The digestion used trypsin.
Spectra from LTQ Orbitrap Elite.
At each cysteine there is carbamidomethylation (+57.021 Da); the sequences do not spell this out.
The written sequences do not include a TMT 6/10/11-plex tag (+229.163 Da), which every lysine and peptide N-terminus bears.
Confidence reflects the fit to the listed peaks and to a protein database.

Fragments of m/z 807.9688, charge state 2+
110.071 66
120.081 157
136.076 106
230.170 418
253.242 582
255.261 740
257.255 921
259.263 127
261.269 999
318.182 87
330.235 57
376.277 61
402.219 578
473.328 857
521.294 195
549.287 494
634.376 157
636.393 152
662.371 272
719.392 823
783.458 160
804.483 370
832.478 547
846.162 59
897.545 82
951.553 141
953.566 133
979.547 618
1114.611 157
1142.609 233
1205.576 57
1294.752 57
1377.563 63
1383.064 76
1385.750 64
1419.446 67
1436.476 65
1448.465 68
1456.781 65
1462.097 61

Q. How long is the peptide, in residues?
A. A total of 10 residues.

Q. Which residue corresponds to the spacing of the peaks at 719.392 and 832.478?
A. The residue matching the gap of 113.086 is leucine or isoleucine (L/I), residue mass 113.084.

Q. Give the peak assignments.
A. 120.08 -> imm F, 136.08 -> imm Y, 230.17 -> intact tag, 318.18 -> internal FIG, 376.28 -> y1, 402.22 -> b2, 473.33 -> y2, 521.29 -> a3, 549.29 -> b3, 634.38 -> a4, 636.39 -> y3, 662.37 -> b4, 719.39 -> b5, 783.46 -> y4, 804.48 -> a6, 832.48 -> b6, 951.55 -> a7, 953.57 -> y6, 979.55 -> b7, 1114.61 -> a8, 1142.61 -> b8

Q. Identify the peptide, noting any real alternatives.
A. {"GDFIGIFYPK": 0.99}

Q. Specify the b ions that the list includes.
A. b2, b3, b4, b5, b6, b7 and b8.

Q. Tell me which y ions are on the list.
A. y1, y2, y3, y4 and y6.

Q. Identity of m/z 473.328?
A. What appears at m/z 473.328 is y2, namely the last 2 residues (PK), charge 1+.

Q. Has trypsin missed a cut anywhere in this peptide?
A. Missed cleavages: none.